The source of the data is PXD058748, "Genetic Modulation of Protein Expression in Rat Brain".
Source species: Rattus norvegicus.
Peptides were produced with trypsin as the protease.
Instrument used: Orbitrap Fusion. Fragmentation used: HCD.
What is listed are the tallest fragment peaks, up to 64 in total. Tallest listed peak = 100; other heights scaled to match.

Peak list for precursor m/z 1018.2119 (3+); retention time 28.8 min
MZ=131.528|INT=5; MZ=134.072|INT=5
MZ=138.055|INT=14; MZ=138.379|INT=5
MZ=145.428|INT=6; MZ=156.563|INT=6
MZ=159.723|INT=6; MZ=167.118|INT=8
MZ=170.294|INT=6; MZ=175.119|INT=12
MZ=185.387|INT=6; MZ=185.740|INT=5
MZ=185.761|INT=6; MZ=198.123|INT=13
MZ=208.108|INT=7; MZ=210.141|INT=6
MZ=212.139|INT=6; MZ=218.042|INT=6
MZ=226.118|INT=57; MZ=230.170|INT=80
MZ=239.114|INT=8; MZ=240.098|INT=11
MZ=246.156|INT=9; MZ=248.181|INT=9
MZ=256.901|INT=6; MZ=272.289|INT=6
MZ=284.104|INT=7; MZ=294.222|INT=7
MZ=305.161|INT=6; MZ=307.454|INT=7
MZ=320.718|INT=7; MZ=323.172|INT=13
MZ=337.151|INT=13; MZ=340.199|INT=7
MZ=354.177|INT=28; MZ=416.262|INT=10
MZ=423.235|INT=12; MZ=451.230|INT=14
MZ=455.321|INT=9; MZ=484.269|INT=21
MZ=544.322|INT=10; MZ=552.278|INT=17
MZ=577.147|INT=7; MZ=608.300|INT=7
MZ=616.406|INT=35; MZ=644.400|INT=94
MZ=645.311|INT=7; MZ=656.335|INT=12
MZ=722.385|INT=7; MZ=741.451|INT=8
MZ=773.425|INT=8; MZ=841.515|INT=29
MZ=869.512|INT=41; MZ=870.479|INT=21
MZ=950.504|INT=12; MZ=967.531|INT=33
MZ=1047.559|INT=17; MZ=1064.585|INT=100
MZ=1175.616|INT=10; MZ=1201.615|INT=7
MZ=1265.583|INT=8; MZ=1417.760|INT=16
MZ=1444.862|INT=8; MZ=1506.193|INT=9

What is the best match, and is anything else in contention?
  (ac)-MLK(tmt)PQPPQQTSQPQQPPPTQQAVAR, 99%

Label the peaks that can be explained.
- y1, 175.119
- PQ-CO internal, 198.123
- PQ internal, 226.118
- whole tag, 230.170
- y2, 246.156
- PQP internal, 323.172
- PQQ internal, 354.177
- y4, 416.262
- QPPQ internal, 451.230
- K(tmt)P internal, 455.321
- y9²⁺, 484.269
- y5, 544.322
- PPQQT internal, 552.278
- a3, 616.406
- b3, 644.400
- b4, 741.451
- y7, 773.425
- a5, 841.515
- b5, 869.512
- y8, 870.479
- y9-NH3, 950.504
- y9, 967.531
- y10-NH3, 1047.559
- y10, 1064.585
- y11-NH3, 1175.616
- y13, 1417.760

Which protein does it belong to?
Ataxin 2-like (Atxn2l, A0A0G2JYE0), residues 1 to 25 (not unique: other genes encoding it, 1).

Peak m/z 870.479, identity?
The peak at m/z 870.479 is assigned to y8, which represents the last 8 residues (PTQQAVAR), charge 1+.